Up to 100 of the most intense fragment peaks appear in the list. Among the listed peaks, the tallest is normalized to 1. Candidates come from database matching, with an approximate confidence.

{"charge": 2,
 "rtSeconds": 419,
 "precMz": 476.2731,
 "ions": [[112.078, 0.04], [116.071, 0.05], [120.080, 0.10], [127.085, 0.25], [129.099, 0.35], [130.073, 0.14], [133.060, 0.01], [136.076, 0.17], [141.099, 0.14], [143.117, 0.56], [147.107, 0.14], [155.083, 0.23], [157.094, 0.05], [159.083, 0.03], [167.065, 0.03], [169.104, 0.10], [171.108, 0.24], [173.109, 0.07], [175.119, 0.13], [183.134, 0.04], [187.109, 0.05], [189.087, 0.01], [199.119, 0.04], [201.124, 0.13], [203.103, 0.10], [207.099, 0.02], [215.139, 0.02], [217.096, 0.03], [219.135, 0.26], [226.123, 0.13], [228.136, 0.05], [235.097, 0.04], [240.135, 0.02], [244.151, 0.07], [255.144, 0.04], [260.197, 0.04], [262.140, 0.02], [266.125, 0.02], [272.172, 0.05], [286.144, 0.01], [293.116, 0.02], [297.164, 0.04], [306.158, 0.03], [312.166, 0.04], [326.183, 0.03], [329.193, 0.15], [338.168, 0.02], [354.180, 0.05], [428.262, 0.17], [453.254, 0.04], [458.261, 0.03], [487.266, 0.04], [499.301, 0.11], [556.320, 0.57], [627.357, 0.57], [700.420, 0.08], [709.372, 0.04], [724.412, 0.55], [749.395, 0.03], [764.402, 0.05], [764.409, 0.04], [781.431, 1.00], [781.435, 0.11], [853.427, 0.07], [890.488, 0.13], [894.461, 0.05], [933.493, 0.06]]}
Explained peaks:
- y1 +R, 175.119
- y2 +P, 272.172
- y3 +G, 329.193
- y4 +V, 428.262
- y5 +A, 499.301
- y6 +G, 556.320
- y7 +A, 627.357
- y8 +P, 724.412
- y9 +G, 781.431
- b3 +AVG, 228.136
- y2-17, 255.144
- y3-17, 312.166
- y9-17, 764.402
- a2, 143.117
- internal GP-28, 127.085
- internal GP, 155.083
Candidates, best first: {"AVGPAGAVGPR": "99%"}
Modified residues: none
Chemical formula: C41H70N14O12
Precursor error: +2.0 ppm
Bond coverage: 9 of 10
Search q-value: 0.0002
Termini: one end was not made by the enzyme
Residues whose order the peaks leave open: A1-V2

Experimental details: The proteins underwent trypsin digestion.